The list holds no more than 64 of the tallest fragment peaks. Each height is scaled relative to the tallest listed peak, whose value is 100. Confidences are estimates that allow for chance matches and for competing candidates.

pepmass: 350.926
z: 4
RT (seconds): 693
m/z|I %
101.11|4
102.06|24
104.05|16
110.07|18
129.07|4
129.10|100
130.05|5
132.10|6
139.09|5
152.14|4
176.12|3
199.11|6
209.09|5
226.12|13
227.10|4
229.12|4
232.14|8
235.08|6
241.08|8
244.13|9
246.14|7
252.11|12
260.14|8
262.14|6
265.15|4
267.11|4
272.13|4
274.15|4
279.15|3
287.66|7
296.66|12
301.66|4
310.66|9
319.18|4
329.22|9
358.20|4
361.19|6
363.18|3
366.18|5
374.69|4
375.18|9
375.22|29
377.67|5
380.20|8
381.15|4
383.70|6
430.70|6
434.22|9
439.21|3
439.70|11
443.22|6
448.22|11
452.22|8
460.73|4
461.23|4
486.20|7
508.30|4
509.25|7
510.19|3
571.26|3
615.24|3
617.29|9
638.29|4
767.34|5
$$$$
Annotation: a1 101.11; imm. E 102.06; imm. M 104.05; imm. H 110.07; b2²⁺ 129.10; y1 132.10; y2-H2O 229.12; int KD 244.13; b4-NH3²⁺ 246.14; int NH 252.11; int MK 260.14; int HE 267.11; b5-NH3²⁺ 310.66; b5²⁺ 319.18; y3-NH3 358.20; b6-H2O²⁺ 374.69; b6-NH3²⁺ 375.18; y3 375.22; int KNH 380.20; int NHE 381.15; b6²⁺ 383.70; b7-H2O²⁺ 439.21; b7-NH3²⁺ 439.70; b7²⁺ 448.22; b4 508.30; int KNHE 509.25
Peptide matches:
#1 KKNHEEEMKDL: 0.99
Modifications: none | Chemical formula: C58H97N17O21S | Calculated monoisotopic mass: 1399.6766 Da | Share of listed intensity explained: 61% | Bonds covered: 7 of 10 | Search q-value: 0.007 | Source protein: Keratin, type I cytoskeletal 10 (KRT10, P13645) | Residues: 284-294 | Observed mass: 1399.675 Da

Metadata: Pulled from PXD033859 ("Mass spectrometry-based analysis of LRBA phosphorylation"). Biological source: Mus musculus. The sample: strain: HEK293T; extract: chymotrypsin digest. For digestion, chymotrypsin was used. Spectrometer: Orbitrap Fusion Lumos.